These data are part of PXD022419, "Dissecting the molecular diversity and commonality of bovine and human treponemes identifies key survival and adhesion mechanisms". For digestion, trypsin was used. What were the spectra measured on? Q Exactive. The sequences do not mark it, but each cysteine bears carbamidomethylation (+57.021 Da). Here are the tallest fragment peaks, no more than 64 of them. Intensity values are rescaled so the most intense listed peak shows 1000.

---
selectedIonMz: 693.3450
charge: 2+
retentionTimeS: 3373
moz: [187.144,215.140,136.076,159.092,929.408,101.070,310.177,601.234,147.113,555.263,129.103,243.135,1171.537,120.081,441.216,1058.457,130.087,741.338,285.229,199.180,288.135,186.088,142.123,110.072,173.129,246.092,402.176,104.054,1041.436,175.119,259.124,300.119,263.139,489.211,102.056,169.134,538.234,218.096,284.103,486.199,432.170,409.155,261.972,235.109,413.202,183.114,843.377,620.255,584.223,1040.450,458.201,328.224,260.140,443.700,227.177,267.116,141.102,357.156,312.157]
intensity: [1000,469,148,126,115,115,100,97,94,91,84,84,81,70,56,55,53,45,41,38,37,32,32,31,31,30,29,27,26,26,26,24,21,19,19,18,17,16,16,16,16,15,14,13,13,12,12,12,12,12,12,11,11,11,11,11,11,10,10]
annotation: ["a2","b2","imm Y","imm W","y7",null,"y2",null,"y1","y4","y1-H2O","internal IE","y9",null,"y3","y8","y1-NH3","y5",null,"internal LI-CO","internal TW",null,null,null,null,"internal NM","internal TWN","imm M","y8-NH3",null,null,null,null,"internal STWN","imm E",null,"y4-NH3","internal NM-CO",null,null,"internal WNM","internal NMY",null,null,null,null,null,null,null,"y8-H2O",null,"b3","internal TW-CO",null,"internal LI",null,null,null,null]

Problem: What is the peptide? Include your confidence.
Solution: TLIESTWNMYK (prob. 0.99)

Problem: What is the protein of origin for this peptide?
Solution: UDP-glucose 4-epimerase (HMPREF9195_00895, A0AA87TFC4, Treponema medium), residues 310 to 320.

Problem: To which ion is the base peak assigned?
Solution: Ion a2 is the peak at m/z 187.144: the first 2 residues (TL), charge 1+, minus CO.